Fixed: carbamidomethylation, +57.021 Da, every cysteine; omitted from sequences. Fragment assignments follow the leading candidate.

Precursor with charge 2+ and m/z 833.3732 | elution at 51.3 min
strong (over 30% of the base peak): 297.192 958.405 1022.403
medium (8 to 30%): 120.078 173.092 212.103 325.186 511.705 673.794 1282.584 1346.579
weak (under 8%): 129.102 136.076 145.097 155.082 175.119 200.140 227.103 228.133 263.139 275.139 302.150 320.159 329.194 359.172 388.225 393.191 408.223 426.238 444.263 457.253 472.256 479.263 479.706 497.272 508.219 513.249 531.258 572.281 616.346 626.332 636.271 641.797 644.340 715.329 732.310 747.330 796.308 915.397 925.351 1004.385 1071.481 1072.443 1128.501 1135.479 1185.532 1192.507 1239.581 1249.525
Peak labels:
| m/z | ion |
|---|---|
| 1022.403 | y9+ |
| 958.405 | y9-CH4SO+ |
| 325.186 | PGGI internal |
| 673.794 | y13++ |
| 212.103 | PGG internal |
| 1282.584 | y13-CH4SO+ |
| 1346.579 | y13+ |
| 511.705 | y9++ |
| 173.092 | b2+ |
| 641.797 | y13-CH4SO++ |
| 393.191 | y3+ |
| 644.340 | b7+ |
| 747.330 | y14++ |
| 1249.525 | y12+ |
| 1185.532 | y12-CH4SO+ |
| 616.346 | a7+ |
| 796.308 | y7+ |
| 145.097 | a2+ |
| 1192.507 | y11+ |
| 1004.385 | y9-H2O+ |
| 531.258 | b6+ |
| 636.271 | y6+ |
| 329.194 | y3-CH4SO+ |
| 320.159 | b3+ |
| 732.310 | y7-CH4SO+ |
| 155.082 | b2-H2O+ |
| 1135.479 | y10+ |
| 175.119 | y1+ |
| 925.351 | y8+ |
| 1071.481 | y10-CH4SO+ |
| 626.332 | b7-H2O+ |
| 359.172 | FPGG internal |
| 513.249 | b6-H2O+ |
| 715.329 | y14-CH4SO++ |
| 227.103 | PE internal |
| 508.219 | y4+ |
| 302.150 | b3-H2O+ |
| 572.281 | y6-CH4SO+ |
| 228.133 | GGI internal |
| 479.706 | y9-CH4SO++ |
Candidate: TAFPGGIPECGADAM(+15.99)R 0.99
Chemical formula: C69H108N20O24S2 | Intensity explained: 78% | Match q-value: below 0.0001 | Order not shown by the fragments: T1-A2, G11-A12, A14-M15

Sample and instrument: The sample was prepared from Sordaria macrospora. The sample: strain: R19027 (wild type); genotype: wild type; genome: PRJNA391581; material: mycelium; time: 7 days; medium: BMM liquid medium; method: trypsin digestion, pH 8. Enzyme used for proteolysis: trypsin.